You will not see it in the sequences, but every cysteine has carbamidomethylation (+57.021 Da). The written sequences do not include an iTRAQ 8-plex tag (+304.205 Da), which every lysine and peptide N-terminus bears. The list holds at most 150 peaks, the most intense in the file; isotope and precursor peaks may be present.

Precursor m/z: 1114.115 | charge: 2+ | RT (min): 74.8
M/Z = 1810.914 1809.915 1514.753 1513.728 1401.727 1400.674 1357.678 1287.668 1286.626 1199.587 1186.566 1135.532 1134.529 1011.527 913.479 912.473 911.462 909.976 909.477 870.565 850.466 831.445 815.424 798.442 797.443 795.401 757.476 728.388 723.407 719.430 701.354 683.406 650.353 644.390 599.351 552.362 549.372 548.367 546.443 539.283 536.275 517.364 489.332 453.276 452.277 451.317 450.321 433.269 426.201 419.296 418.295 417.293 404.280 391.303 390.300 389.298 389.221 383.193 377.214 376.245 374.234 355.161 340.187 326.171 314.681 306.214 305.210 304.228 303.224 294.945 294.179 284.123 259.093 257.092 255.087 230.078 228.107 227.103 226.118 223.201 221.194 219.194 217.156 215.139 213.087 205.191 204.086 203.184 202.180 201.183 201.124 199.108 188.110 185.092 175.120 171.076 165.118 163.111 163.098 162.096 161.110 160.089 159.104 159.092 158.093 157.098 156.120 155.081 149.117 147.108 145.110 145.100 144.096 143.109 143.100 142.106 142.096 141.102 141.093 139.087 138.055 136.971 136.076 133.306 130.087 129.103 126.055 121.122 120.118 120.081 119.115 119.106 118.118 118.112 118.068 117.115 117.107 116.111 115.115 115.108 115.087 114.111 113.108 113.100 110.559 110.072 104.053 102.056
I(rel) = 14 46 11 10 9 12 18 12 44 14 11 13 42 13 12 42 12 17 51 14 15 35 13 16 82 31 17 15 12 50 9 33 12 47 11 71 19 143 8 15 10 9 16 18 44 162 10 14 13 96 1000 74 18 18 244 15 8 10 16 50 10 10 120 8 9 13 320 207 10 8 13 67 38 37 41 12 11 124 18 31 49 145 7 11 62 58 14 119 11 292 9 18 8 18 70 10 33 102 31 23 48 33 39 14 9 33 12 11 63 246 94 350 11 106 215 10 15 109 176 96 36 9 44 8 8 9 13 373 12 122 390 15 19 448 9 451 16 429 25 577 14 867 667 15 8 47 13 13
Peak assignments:
451.317: y1+
552.362: y2+
683.406: y3+
797.443: y4+
912.473: y5+
1011.527: y6+
1199.587: y8+
1286.626: y9+
1357.678: y10+
1809.915: y14+
418.295: b1+
644.390: b3+
757.476: b4+
870.565: b5+
390.300: a1+
340.187: int PEL
102.056: E immonium
104.053: M immonium
305.210: whole tag
113.108: reporter
114.111: reporter
115.108: reporter
115.115: reporter
116.111: reporter
117.107: reporter
117.115: reporter
118.112: reporter
118.118: reporter
119.106: reporter
119.115: reporter
120.118: reporter
121.122: reporter
306.214: whole tag iso1
391.303: a1+ iso1
419.296: b1+ iso1
798.442: y4+ iso1
913.479: y5+ iso1
1810.914: y14+ iso1
Possible peptides:
  IPELLASGMVDNMTK	0.99
Elemental formula: C83[13C]14H167N23[15N]2O29S2 | Theoretical neutral mass: 2226.2213 Da | Matched intensity: 59% | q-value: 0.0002 | Residues whose order the peaks leave open: P2-E3, G8-M9

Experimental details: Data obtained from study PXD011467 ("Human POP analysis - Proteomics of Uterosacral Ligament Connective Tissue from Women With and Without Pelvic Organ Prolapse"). The origin of the sample is Homo sapiens. Recorded for this sample: material: uterosacral ligament connective tissue. The digest was prepared with trypsin. The peptides were measured on Q Exactive.